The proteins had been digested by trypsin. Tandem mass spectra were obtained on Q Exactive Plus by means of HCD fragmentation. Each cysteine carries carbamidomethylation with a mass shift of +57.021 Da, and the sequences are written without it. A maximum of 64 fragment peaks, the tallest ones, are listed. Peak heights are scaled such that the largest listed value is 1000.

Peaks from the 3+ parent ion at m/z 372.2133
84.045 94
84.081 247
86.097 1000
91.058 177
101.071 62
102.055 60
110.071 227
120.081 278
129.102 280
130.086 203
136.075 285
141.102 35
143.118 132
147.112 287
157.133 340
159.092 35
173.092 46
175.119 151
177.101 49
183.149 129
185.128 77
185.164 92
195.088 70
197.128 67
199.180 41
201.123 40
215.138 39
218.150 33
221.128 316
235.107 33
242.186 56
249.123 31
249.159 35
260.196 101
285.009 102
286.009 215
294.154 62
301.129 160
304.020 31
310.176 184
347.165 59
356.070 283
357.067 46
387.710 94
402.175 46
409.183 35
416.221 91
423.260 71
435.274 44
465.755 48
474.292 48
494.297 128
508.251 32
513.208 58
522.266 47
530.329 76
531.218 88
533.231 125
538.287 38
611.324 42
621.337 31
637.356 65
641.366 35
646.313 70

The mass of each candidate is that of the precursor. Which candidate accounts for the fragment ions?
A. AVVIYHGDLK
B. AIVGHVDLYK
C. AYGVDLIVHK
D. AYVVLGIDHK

B fits best. In terms of matched b and y ions, the counts are 2 for A, 9 for B, 2 for C and 2 for D.

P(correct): 99%
Peak annotations:
* 86.097 = imm(L/I)
* 157.133 = a(2)
* 147.112 = y(1)
* 136.075 = imm(Y)
* 129.102 = y(1)-H2O
* 84.081 = imm(K-NH3)
* 110.071 = imm(H)
* 130.086 = y(1)-NH3
* 310.176 = y(2)
* 387.710 = y(6)^2
* 416.221 = y(7)^2
* 185.128 = b(2)
* 423.260 = y(3)
* 637.356 = y(5)
* 294.154 = internal-VGH
* 465.755 = y(8)^2
* 538.287 = y(4)
* 409.183 = internal-GHVD